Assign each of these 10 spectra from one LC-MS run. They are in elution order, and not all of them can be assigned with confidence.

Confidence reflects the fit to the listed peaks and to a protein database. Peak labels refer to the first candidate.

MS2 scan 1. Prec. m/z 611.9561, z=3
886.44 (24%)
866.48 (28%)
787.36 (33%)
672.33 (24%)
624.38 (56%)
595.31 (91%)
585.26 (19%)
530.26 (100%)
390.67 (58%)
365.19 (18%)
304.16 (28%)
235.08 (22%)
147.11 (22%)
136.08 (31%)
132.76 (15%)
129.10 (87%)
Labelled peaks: 147.11 = y1, 595.31 = y5, 365.19 = b3, 390.67 = b6++, 129.10 = y1-H2O, 235.08 = b2-NH3, 136.08 = immonium Y
Proposed peptide: NHLYHDMTNLPSYTK (good)
Error: -2.8 ppm
Observed mass: 1832.846 Da

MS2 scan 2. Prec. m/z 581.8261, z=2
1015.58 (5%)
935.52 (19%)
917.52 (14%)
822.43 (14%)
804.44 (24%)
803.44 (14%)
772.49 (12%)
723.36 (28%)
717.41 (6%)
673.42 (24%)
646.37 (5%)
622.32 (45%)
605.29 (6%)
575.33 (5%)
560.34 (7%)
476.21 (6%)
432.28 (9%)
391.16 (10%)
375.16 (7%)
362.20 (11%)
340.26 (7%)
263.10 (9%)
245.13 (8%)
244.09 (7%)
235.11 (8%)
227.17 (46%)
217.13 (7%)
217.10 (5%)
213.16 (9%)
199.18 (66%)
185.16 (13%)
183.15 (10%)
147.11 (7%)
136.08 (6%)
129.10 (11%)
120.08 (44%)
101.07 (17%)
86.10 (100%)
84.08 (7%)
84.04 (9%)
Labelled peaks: 147.11 = y1, 432.28 = y4, 560.34 = y5, 673.42 = y6, 772.49 = y7, 1015.58 = y9, 263.10 = b2, 391.16 = b3, 129.10 = y1-H2O, 235.11 = a2, 84.04 = immonium Q-NH3, 84.08 = immonium K-NH3, 86.10 = immonium L/I, 101.07 = immonium Q, 120.08 = immonium F
Proposed peptide: FDQVLQTALK (firm)
Error: -1.5 ppm
Observed mass: 1161.638 Da
Another precursor seems to contribute: LIIVTPYNTK [z=2] - 227.17 = b2, 340.26 = b3, 362.20 = y3, 622.32 = y5, 723.36 = y6, 822.43 = y7, 935.52 = y8

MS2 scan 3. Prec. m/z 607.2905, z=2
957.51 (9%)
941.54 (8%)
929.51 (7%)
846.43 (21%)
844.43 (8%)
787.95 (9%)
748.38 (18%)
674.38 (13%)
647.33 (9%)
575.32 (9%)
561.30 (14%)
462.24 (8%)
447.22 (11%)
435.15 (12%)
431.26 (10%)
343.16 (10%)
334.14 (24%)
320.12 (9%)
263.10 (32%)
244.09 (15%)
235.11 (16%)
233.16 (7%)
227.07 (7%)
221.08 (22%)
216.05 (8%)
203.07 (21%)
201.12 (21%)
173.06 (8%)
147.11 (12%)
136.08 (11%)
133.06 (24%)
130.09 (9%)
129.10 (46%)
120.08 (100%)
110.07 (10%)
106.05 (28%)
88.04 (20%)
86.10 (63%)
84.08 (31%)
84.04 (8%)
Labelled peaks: 106.05 = y1, 221.08 = y2, 561.30 = b5, 674.38 = b6, 846.43 = b8, 88.04 = y1-H2O, 203.07 = y2-H2O, 173.06 = int(GD), 235.11 = int(DF-CO), 263.10 = int(DF), 320.12 = int(GDF), 334.14 = int(DAF), 435.15 = int(GDFD), 447.22 = int(DAFI), 462.24 = int(KDAF), 84.08 = immonium K-NH3, 86.10 = immonium L/I, 120.08 = immonium F
Proposed peptide: VKDAFIGDFDS (firm)
Error: +0.1 ppm
Observed mass: 1212.566 Da

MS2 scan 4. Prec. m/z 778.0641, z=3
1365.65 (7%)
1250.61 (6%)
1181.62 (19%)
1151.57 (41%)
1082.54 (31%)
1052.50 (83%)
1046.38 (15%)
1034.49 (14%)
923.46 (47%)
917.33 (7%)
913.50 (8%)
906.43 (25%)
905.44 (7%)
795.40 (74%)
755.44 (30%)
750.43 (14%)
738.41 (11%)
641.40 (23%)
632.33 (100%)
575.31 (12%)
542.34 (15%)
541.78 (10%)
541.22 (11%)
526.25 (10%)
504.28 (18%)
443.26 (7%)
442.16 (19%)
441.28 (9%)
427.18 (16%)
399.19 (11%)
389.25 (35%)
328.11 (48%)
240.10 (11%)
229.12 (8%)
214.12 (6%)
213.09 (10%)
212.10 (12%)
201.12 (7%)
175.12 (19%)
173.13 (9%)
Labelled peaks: 175.12 = y1, 389.25 = y3, 504.28 = y4, 575.31 = y5, 632.33 = y6, 795.40 = y7, 923.46 = y8, 1052.50 = y9, 1151.57 = y10, 1365.65 = y12, 201.12 = b2, 443.26 = b4, 641.40 = b6, 755.44 = b7, 1082.54 = b10, 541.78 = b10++, 1181.62 = b11, 905.44 = y8-H2O, 906.43 = y8-NH3, 1034.49 = y9-H2O, 738.41 = b7-NH3, 173.13 = a2, 212.10 = int(NP), 213.09 = int(PD), 214.12 = int(NV), 229.12 = int(VE), 328.11 = int(PDD), 427.18 = int(PDDV), 441.28 = int(KNVV), 442.16 = int(NPDD), 526.25 = int(PDDVV)
Proposed peptide: SLKNVVNPDDVVEQYGADTLR (firm)
Error: -0.1 ppm
Observed mass: 2331.170 Da

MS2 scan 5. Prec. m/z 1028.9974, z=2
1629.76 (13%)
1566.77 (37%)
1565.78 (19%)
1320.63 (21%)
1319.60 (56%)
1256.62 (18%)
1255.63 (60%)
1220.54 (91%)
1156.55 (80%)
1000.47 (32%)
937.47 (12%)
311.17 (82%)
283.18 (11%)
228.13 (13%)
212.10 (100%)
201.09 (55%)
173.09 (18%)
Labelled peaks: 1000.47 = y8, 1220.54 = y10, 1319.60 = y11, 1629.76 = y14, 201.09 = b2, 1565.78 = y14-CH4SO, 173.09 = a2, 311.17 = int(PNV)
Proposed peptide: AEINPNVVGYSFTM[+15.9949]EEIK (good)
Error: -1.0 ppm
Observed mass: 2055.980 Da

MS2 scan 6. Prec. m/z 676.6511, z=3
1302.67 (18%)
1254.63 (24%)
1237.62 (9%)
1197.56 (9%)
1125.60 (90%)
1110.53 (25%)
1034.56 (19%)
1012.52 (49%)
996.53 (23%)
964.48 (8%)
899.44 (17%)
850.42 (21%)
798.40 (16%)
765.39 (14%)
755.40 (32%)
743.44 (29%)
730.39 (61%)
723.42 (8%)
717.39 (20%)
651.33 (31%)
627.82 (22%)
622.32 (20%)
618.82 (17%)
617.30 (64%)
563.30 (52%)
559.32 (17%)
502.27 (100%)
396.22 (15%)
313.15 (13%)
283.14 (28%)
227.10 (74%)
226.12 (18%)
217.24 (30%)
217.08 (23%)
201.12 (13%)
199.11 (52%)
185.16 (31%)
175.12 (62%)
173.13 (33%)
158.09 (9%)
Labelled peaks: 175.12 = y1, 651.33 = y5, 798.40 = y6, 899.44 = y7, 1110.53 = y9, 1197.56 = y10, 217.08 = b2, 158.09 = y1-NH3
Proposed peptide: TDFQNPQSPNTFTMIMR (good)
Error: +3.6 ppm
Observed mass: 2026.931 Da

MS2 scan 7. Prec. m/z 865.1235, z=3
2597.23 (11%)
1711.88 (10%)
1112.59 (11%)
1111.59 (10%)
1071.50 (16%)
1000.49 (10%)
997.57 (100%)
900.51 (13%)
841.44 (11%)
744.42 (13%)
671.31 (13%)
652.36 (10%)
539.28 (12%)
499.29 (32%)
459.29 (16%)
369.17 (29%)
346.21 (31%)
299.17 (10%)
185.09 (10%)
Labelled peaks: 346.21 = y3, 459.29 = y4, 744.42 = y7, 900.51 = y9, 997.57 = y10, 499.29 = y10++, 1071.50 = b11, 185.09 = int(PS), 299.17 = int(LNA), 369.17 = int(PGVD), 539.28 = int(PGVDAV)
Proposed peptide: VAETPSGMLNAIGLQNPGVDAVIAQK (good)
Error: -3.6 ppm
Observed mass: 2592.349 Da

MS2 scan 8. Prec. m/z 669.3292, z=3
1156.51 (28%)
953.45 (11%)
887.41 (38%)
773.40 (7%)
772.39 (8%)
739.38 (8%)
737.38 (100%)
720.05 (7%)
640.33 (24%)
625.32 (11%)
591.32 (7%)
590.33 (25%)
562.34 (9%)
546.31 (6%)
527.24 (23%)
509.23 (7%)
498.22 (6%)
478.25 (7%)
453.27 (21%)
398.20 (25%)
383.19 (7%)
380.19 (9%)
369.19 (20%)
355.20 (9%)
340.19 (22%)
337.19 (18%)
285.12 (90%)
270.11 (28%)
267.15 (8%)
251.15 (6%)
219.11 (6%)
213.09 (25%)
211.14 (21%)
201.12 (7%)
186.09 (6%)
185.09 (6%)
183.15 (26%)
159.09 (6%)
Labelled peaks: 285.12 = y2, 398.20 = y3, 527.24 = y4, 640.33 = y5, 737.38 = y6, 369.19 = y6++, 478.25 = b4, 625.32 = b5, 772.39 = b6, 887.41 = b7, 1156.51 = b10, 380.19 = y3-H2O, 509.23 = y4-H2O, 183.15 = int(LP-CO), 185.09 = int(DP-CO), 211.14 = int(LP), 213.09 = int(DP), 219.11 = int(AF), 251.15 = int(LH), 270.11 = int(PDG), 340.19 = int(PLE), 383.19 = int(PDGL), 453.27 = int(LPLE), 590.33 = int(PLELH)
Proposed peptide: KMAFFFDPDGLPLELHE (firm)
Error: +0.1 ppm
Observed mass: 2004.966 Da

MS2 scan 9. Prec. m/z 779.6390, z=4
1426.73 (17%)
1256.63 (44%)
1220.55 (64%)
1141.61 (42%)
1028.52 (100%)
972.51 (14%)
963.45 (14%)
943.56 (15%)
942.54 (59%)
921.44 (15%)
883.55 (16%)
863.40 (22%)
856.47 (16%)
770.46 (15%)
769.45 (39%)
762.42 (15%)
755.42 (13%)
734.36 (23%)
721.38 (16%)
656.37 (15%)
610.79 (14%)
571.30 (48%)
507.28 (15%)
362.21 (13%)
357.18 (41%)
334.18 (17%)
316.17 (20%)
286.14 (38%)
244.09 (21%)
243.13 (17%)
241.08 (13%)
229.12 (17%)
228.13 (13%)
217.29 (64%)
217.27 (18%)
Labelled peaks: 571.30 = y5, 755.42 = y7, 856.47 = y8, 1028.52 = y10, 1141.61 = y11, 1256.63 = y12, 1426.73 = y14, 734.36 = b6, 863.40 = b7, 1220.55 = b10, 610.79 = b10++, 334.18 = y6-NH3++, 921.44 = b17-H2O++, 229.12 = int(VE), 243.13 = int(EI), 244.09 = int(DAG), 286.14 = int(VAD), 357.18 = int(VADA)
Proposed peptide: YMKDPVEVEEIVADAGLDIGDTAIGMHVK (good)
Error: +0.5 ppm
Observed mass: 3114.527 Da

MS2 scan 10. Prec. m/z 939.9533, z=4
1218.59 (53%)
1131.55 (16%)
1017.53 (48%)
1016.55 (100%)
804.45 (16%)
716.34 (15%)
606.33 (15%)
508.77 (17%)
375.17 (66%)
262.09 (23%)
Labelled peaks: 606.33 = y5, 804.45 = y7, 1016.55 = y9, 508.77 = y9++, 1131.55 = y10, 1218.59 = y11, 262.09 = b2, 375.17 = b3
Proposed peptide: M[+15.9949]NIYDQLQAVEDRYEELGELLSDPDVVSDTKR (tentative)
Observed mass: 3755.784 Da

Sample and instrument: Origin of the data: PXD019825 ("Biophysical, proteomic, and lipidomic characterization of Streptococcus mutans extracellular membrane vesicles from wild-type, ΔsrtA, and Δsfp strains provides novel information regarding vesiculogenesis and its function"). Source species: Streptococcus mutans serotype C. Sample details: material: cytoplasmic membrane; medium: Terleckyj defined medium; genotype: srtA deletion. Proteins were subjected to digestion with trypsin. Data acquired on Q Exactive HF.